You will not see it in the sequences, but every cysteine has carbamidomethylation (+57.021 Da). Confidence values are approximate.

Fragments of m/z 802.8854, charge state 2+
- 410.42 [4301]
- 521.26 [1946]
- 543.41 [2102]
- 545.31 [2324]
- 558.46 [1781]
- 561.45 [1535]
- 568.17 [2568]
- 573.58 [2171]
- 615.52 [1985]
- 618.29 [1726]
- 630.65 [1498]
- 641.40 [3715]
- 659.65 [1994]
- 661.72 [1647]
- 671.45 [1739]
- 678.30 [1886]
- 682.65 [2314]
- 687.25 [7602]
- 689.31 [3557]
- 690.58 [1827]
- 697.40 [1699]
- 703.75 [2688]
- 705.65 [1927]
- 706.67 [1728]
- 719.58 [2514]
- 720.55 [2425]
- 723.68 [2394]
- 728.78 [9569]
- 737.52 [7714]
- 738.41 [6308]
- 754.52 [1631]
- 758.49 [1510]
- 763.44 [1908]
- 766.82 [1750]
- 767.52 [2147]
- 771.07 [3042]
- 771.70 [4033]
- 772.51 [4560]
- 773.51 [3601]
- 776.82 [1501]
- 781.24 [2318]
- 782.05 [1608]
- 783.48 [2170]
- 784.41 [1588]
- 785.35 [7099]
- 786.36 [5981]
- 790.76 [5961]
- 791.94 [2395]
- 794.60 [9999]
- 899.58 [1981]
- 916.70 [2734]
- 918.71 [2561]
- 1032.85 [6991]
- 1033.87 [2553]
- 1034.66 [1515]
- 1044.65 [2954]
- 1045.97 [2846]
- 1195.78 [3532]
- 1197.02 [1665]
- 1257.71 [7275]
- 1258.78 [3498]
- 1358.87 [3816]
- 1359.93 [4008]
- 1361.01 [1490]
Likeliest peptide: VM(+15.99)YYNQTKGGVDTL
Confidence: 99%
Runners-up: none found
Mods: oxidation on M2; Precursor error: +0.6 ppm; Share of listed intensity explained: 40%; Bond coverage: 9 of 13
Interpreted peaks:
- y6, 561.45
- y7, 689.31
- y8, 790.76
- y9, 918.71
- y10, 1032.85
- y11, 1195.78
- y12, 1358.87
- b3, 410.42
- b4, 573.58
- b7, 916.70
- b8, 1044.65
- b11, 1257.71
- b13++, 737.52
- y6-H2O, 543.41
- b7-NH3, 899.58
- a4, 545.31
- b5 or b12++, 687.25
- y8 isotope, 791.94
- y10 isotope, 1033.87
- b11 isotope, 1258.78
- y12 isotope, 1359.93

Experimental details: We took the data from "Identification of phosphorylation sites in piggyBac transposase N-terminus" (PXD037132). The sample originates from Homo sapiens. Sample conditions: material: purified piggyBac transposase (excised gel band); extract: in-gel AspN digest. The peptides were measured on LTQ Orbitrap Velos. Expect fragment mass errors of up to 0.5 m/z.